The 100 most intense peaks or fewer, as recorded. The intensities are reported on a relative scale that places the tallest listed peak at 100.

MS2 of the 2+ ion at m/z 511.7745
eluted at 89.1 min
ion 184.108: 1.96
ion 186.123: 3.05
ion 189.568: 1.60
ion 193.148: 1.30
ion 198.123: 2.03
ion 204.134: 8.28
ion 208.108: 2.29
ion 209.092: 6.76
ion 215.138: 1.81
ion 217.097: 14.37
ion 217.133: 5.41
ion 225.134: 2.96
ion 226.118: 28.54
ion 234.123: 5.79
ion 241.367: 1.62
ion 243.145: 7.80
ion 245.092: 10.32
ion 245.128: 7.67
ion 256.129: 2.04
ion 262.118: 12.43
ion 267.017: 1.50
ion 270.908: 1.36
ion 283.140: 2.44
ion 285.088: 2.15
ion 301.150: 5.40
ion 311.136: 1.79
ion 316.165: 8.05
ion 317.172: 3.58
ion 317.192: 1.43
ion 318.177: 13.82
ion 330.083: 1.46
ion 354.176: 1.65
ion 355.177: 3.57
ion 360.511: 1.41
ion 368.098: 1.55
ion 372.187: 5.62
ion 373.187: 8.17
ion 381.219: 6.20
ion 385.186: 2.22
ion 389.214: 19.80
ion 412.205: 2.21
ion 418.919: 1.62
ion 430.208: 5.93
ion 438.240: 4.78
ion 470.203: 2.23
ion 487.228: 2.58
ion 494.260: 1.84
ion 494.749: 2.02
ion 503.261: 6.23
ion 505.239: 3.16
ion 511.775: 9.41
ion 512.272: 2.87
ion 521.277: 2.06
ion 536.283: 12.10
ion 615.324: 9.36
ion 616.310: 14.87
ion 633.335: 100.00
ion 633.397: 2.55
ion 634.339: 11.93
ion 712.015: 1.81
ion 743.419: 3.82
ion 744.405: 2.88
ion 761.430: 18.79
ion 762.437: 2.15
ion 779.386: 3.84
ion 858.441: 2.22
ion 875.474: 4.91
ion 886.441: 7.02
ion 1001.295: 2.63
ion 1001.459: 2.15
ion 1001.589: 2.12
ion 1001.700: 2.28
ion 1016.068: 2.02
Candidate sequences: {"FNKPFANGK": "confident"}
Monoisotopic mass: 1021.5345 Da | Error: -0.1 ppm | Cleavages seen: 7 of 8 | Source protein: L-cysteine S-thiosulfotransferase subunit SoxA (soxA, Q8KDM7) | Position in protein: 93-101 | Protein's organism: Chlorobaculum tepidum | Order not shown by the fragments: G8-K9
Matched peaks:
y2-H2O: 186.123
y2: 204.134
PF-CO internal: 217.133
a2: 234.123
NK internal: 243.145
b2-NH3: 245.092
PF internal: 245.128
b2: 262.118
y3-NH3: 301.150
PFA internal: 316.165
PFA internal isotope: 317.172
y3: 318.177
y4-NH3: 372.187
b3-NH3: 373.187
y7 2+: 381.219
y4: 389.214
b8-NH3 2+: 430.208
y8 2+: 438.240
PFANG internal: 487.228
precursor-NH3 2+: 503.261
precursor 2+: 511.775
precursor 2+ isotope: 512.272
y5: 536.283
y6-NH3: 616.310
y6: 633.335
y6 isotope: 634.339
y7-NH3: 744.405
y7: 761.430
y7 isotope: 762.437
y8: 875.474

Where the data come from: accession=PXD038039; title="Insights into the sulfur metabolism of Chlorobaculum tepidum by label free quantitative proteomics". organism=Chlorobaculum tepidum TLS. Conditions of this sample: material: whole cell lysate; time: 40 hours post incubation. Enzyme: trypsin. The fragmentation method was HCD.